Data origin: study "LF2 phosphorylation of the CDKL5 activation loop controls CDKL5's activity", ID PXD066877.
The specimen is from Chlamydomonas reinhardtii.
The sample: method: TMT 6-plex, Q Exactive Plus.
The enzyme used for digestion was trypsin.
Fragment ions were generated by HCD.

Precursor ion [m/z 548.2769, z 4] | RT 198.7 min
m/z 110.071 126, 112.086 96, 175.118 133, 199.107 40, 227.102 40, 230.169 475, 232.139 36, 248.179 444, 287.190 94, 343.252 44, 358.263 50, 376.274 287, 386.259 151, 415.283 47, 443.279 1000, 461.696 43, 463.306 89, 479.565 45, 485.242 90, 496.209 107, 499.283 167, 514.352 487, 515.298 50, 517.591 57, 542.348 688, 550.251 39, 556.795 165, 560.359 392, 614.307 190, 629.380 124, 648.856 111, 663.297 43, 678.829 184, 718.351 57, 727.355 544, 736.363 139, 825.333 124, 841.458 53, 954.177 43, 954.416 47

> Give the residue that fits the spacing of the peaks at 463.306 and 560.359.
The difference is 97.053, which corresponds to proline (P), residue mass 97.053.

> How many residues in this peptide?
The peptide has 16 residues.

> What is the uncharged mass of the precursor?
First m/z − 1.00728, then × 4: 2189.078 Da.

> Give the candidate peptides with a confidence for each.
[+229.1629]-GVGVPPEDDRPDS[+79.9663]PSK[+229.1629]
Match confidence: 99%

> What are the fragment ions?
112.086: immonium R-NH3
199.107: int. PE-CO
227.102: int. PE
230.169: cleaved tag
287.190: b(1)
358.263: a(2)
376.274: y(1)
386.259: b(2)
415.283: a(3)
443.279: b(3)
463.306: y(2)
499.283: y(7)-H3PO4(2+)
514.352: a(4)
542.348: b(4)
550.251: y(12)(3+)
556.795: y(8)-H3PO4(2+)
560.359: y(3)
614.307: y(9)-H3PO4(2+)
629.380: y(4)-H3PO4
663.297: y(9)(2+)
678.829: y(10)-H3PO4(2+)
727.355: y(4)
841.458: y(6)-H3PO4

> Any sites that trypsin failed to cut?
No missed sites.

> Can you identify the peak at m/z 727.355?
You are looking at y(4) at m/z 727.355, which corresponds to the last 4 residues (SPSK), charge 1+.

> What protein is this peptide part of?
Cilia- and flagella-associated protein 46 (CFAP46, A8ICS9), residues 2349 to 2364.

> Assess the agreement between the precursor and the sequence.
The error is +0.6 ppm, given a calculated m/z of 548.2766.